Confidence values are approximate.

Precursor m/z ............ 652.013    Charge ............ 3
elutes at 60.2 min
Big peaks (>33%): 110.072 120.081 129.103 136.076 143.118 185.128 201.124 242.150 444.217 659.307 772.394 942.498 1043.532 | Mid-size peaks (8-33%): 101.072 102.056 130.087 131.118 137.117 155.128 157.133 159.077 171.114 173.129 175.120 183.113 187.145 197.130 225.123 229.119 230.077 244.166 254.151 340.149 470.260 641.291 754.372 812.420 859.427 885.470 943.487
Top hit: LQVELDNVTGLLSQSDSK[Label:13C(6)15N(2)]
Posterior probability: 0.99
Other candidates: none
Modified residues: a heavy SILAC label on K18; Elemental formula: C76[13C]6H140N20[15N]2O32; Monoisotopic mass: 1953.0146 Da; Explained intensity: 64%; Protein: Myosin-9 (MYH9, P35579); Residues: 1278-1295; Measured neutral mass: 1953.017 Da; Stretches of unproven order: L1-Q2, V3-E4, L5-N7, S13-Q14, S15-S17
Matched peaks: 155.13: y1; 444.22: y4; 659.31: y6; 772.39: y7; 885.47: y8; 942.50: y9; 1043.53: y10; 242.15: b2; 470.26: b4; 812.42: b7; 137.12: y1-H2O; 641.29: y6-H2O; 754.37: y7-H2O; 225.12: b2-NH3; 143.12: internal GL-CO; 159.08: internal TG; 171.11: internal GL; 173.13: internal VT-CO; 183.11: internal VT-H2O; 201.12: internal VT; 229.12: internal VE; 230.08: internal DN; 101.07: imm Q; 102.06: imm E

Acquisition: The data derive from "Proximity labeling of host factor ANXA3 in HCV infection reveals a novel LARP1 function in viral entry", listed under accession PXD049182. The digest was prepared with trypsin. Which instrument and fragmentation? Q Exactive and HCD.